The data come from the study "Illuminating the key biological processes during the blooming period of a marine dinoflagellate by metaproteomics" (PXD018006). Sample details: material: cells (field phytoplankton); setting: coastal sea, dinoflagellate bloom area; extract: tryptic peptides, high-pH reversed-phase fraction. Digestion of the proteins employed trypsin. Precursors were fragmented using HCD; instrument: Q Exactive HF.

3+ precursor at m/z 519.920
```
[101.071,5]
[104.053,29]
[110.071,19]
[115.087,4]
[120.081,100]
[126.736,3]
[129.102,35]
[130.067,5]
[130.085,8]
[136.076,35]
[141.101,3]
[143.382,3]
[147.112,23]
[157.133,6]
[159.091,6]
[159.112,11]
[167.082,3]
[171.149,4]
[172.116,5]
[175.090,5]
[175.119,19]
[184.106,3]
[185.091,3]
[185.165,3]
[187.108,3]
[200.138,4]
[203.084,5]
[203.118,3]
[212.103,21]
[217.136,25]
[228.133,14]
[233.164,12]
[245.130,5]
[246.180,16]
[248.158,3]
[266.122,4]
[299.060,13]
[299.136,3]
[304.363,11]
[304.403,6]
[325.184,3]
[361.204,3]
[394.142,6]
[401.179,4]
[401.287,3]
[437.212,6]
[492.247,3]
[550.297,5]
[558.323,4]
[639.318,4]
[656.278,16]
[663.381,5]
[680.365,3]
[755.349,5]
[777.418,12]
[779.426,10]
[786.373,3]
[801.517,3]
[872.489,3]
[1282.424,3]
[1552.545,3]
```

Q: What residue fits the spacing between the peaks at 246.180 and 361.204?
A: The gap equals 115.024 and corresponds to aspartate (D), which has a residue mass of 115.027.

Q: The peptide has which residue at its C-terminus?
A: The residue is lysine (K).

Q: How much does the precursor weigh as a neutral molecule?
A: Subtract 1.00728 from the m/z and multiply the result by 3: 1556.738 Da.

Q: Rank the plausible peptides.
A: MIQTPNSFFMDVK
Assignment confidence: near certain, 99%
Runners-up: none close

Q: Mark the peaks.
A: 101.07 immonium Q, 104.05 immonium M, 120.08 immonium F, 129.10 y1-H2O, 130.09 y1-NH3, 147.11 y1, 217.14 a2, 245.13 b2, 246.18 y2, 299.14 internal PNS, 361.20 y3, 394.14 internal FMD, 437.21 y7²⁺, 492.25 y4, 639.32 y5, 786.37 y6

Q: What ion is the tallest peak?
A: The peak at m/z 120.081 belongs to immonium F, i.e. the immonium ion of phenylalanine.

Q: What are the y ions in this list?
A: y1, y2, y3, y4, y5, y6 and y7.